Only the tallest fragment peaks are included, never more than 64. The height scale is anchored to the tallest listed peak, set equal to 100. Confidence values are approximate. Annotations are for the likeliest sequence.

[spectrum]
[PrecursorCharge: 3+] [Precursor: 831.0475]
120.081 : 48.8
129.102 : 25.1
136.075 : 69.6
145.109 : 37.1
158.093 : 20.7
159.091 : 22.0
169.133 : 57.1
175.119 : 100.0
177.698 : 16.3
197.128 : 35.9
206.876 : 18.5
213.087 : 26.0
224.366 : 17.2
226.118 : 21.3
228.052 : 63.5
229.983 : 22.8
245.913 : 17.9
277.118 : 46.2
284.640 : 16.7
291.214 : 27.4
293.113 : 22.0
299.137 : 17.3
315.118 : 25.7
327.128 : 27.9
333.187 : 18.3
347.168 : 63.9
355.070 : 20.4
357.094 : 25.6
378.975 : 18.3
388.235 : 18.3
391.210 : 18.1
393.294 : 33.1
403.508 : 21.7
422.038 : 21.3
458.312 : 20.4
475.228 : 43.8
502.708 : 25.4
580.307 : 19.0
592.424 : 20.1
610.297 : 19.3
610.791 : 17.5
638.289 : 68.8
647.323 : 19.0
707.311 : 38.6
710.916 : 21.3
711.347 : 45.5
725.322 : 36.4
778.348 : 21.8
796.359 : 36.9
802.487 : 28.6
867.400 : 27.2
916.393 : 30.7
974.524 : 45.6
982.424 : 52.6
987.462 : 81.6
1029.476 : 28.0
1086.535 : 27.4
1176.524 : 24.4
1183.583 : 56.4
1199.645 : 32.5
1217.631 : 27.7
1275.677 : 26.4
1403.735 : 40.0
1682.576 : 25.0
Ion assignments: y1 +R (175.12), y4 +LYE (580.31), y5 +M (711.35), y7 +FE (987.46), y8 +V (1086.54), y9 +P (1183.58), b2 +(+144.10)-SD (347.17), b3 +Q (475.23), b4 +Y (638.29), b5 +S (725.32), b6 +A (796.36), b7 +A (867.40), b8 +D (982.42), y1-17 (158.09), b5-18 (707.31), b6-18 (778.35), a4 (610.30), internal PV-28 (169.13), internal PV (197.13), internal DP (213.09), internal FE (277.12), internal YE (293.11), internal PDN (327.13), imm F (120.08), imm Y (136.08), cleaved tag (145.11)
First choice: (+144.10)-SDQYSAADPDNPVFEMLYER - 99%
Modified residues: an iTRAQ 4-plex tag on the N-terminus
Formula: C106[13C]3H159N26[15N]O38S
Intensity explained: 55%
Protein's organism: Mus musculus
Order not shown by the fragments: S1-D2, P9-N11, F14-E15, L17-E19

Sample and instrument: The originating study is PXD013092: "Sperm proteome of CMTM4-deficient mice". Organism of origin: Mus musculus. Peptides were produced with trypsin as the protease. Mass spectrometer used: Q Exactive.